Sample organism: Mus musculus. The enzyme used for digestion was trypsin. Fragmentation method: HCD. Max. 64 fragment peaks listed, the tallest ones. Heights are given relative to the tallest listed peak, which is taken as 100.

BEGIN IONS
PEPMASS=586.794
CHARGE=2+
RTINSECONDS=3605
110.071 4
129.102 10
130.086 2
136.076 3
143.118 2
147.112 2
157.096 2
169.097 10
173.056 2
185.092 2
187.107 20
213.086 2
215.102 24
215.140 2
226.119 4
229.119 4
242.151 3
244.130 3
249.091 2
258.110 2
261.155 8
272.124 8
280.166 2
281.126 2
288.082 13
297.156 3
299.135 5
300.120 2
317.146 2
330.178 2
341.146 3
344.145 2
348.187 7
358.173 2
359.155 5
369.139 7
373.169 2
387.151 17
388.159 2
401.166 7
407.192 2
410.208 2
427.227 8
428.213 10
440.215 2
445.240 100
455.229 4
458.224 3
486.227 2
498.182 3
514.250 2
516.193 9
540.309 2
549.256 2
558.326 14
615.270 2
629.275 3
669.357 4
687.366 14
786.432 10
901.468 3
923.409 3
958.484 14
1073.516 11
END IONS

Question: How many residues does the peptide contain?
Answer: Length: 11 residues.

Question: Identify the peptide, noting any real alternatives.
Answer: VDGDVEIPSNK
Estimated confidence: 99%

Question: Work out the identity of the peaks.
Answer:
147.112 → y1 +K
261.155 → y2 +N
348.187 → y3 +S
445.240 → y4 +P
558.326 → y5 +I
687.366 → y6 +E
786.432 → y7 +V
901.468 → y8 +D
958.484 → y9 +G
1073.516 → y10 +D
215.102 → b2 +VD
272.124 → b3 +G
387.151 → b4 +D
129.102 → y1-H2O
130.086 → y1-NH3
330.178 → y3-H2O
427.227 → y4-H2O
428.213 → y4-NH3
540.309 → y5-H2O
669.357 → y6-H2O
369.139 → b4-H2O
187.107 → a2
244.130 → a3
359.155 → a4
157.096 → PS-CO internal
173.056 → DG internal
185.092 → PS internal
229.119 → VE internal
281.126 → PSN-H2O internal
288.082 → DGD internal
299.135 → PSN internal
344.145 → DVE internal
401.166 → GDVE internal